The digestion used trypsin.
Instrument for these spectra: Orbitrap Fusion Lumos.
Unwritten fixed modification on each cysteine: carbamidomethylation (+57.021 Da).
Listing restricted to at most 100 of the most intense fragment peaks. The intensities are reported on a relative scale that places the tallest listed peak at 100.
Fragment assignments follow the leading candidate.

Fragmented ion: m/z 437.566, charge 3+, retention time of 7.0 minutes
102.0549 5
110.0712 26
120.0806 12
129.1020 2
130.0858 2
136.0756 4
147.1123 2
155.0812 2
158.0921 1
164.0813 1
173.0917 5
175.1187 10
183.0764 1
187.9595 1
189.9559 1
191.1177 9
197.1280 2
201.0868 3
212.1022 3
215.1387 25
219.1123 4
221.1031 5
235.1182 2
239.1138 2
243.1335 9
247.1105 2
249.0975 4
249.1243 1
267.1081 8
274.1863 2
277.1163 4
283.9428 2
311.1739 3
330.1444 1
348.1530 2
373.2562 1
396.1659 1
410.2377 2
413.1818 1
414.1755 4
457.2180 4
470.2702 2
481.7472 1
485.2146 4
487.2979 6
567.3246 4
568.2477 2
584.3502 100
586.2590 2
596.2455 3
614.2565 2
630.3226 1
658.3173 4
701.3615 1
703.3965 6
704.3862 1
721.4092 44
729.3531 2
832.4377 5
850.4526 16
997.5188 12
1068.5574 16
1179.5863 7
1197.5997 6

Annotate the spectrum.
102.0549 immonium E, 110.0712 immonium H, 120.0806 immonium F, 158.0921 y1-NH3, 173.0917 internal-EA-CO, 175.1187 y1, 183.0764 internal-EA-H2O, 191.1177 internal-AF-CO, 201.0868 internal-EA, 212.1022 internal-PN, 215.1387 a2, 219.1123 internal-AF, 235.1182 internal-HP, 239.1138 internal-EH-CO, 243.1335 b2, 249.0975 internal-EH-H2O, 249.1243 internal-FE-CO, 267.1081 internal-EH, 274.1863 y2, 277.1163 internal-FE, 330.1444 internal-EAF-H2O, 348.1530 internal-EAF, 373.2562 y3, 396.1659 internal-FEH-H2O, 410.2377 internal-PNVV, 414.1755 internal-FEH, 470.2702 y4-NH3, 485.2146 internal-AFEH, 487.2979 y4, 567.3246 y5-NH3, 584.3502 y5, 704.3862 y6-NH3, 721.4092 y6, 832.4377 y7-H2O, 850.4526 y7, 997.5188 y8, 1068.5574 y9, 1179.5863 y10-H2O, 1197.5997 y10

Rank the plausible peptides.
  LEAFEHPNVVR (prob. 0.99)

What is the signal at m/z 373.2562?
m/z: 373.2562 | Ion: y3 | Description: the last 3 residues (VVR), charge 1+

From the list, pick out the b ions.
b2.

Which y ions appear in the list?
y1, y2, y3, y4, y5, y6, y7, y8, y9 and y10.

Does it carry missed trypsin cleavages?
No site was missed.